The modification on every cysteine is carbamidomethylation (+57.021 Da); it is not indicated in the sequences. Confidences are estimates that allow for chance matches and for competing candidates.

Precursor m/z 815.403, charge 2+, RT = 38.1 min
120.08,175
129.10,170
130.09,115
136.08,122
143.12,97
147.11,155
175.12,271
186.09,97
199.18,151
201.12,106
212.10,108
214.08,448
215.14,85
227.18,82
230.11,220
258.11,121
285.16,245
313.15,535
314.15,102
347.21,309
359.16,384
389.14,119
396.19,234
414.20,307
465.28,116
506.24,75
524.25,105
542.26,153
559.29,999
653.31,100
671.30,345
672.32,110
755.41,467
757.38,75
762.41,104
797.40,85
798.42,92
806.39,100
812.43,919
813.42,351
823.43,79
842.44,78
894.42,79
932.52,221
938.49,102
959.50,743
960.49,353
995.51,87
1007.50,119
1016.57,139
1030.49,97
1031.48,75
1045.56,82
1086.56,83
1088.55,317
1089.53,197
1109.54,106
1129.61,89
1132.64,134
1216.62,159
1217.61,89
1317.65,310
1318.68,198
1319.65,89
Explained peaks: 175.12 y1, 347.21 y3, 559.29 y5, 755.41 y7, 812.43 y8, 959.50 y9, 1088.55 y10, 1317.65 y12, 214.08 b2, 313.15 b3, 414.20 b4, 542.26 b5, 671.30 b6, 396.19 b4-H2O, 524.25 b5-H2O, 186.09 a2, 285.16 a3, 806.39 prec-H2O++, 201.12 int(VT), 212.10 int(TQ-H2O), 230.11 int(TQ), 258.11 int(QE), 359.16 int(TQE), 120.08 immonium F
Putative IDs: {"[Formyl]-NAVTQEFGPVPDTAR": "90%"}
PTMs: formylation on the N-terminus; Formula: C70H108N20O25; Theoretical neutral mass: 1628.7794 Da; Bond coverage: 10 of 14; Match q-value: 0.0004; Order taken from the database: N1-A2, P9-V10, P11-D12, T13-A14

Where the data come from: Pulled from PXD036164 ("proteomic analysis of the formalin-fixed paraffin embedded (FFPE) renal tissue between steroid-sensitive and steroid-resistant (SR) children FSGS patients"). Sampled organism(s): Homo sapiens. The sample: material: kidney biopsy, formalin-fixed paraffin-embedded; clinical group: focal segmental glomerulosclerosis (children). Cleaved with trypsin. The peptide ions were fragmented by HCD; the mass spectrometer was Q Exactive HF.